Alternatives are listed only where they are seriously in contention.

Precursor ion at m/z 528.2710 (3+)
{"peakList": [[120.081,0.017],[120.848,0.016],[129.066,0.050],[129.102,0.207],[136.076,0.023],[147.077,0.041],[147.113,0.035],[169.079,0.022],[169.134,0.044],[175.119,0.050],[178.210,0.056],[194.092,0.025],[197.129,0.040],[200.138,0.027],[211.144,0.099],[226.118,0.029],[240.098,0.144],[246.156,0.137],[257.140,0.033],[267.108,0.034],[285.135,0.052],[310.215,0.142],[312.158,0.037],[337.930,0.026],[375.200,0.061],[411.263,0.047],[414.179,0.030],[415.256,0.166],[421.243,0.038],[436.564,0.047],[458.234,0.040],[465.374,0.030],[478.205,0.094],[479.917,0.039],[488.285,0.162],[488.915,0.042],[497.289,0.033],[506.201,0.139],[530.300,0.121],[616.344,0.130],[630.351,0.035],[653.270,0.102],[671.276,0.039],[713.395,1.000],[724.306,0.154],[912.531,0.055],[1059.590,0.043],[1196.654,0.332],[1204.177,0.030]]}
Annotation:
175.119  y1
246.156  y2
375.200  y3
488.285  y4
616.344  y5
713.395  y6
421.243  y7^2
912.531  y8
1059.590  y9
530.300  y9^2
1196.654  y10
671.276  b5
240.098  b2-H2O
506.201  b4-H2O
653.270  b5-H2O
724.306  b6-H2O
200.138  AK internal
226.118  PQ internal
257.140  HF-CO internal
267.108  EH internal
285.135  HF internal
414.179  EHF internal
120.081  Imm-F
Peptide call: EQEHFAKPQIEAR
Match probability: 99%
PTMs: none; Calculated monoisotopic mass: 1581.7900 Da; Mass error: +0.8 ppm; Share of listed intensity explained: 67%; Cleavages seen: 10 of 12; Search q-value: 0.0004

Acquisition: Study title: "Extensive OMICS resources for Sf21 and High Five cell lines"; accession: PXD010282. Species listed for the study: Spodoptera frugiperda and Trichoplusia ni. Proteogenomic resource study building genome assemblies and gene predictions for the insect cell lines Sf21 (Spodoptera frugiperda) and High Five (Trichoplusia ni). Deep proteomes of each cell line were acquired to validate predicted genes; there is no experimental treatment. Sample conditions: strain: High Five; material: cells; extract: tryptic peptides, high pH reversed-phase prefractionated; method: MaxQuant Andromeda peak list, HCD FTMS. Proteins were digested with trypsin. These are deconvoluted peaks, so an ion of higher charge, the precursor included, can appear at its 1+ m/z.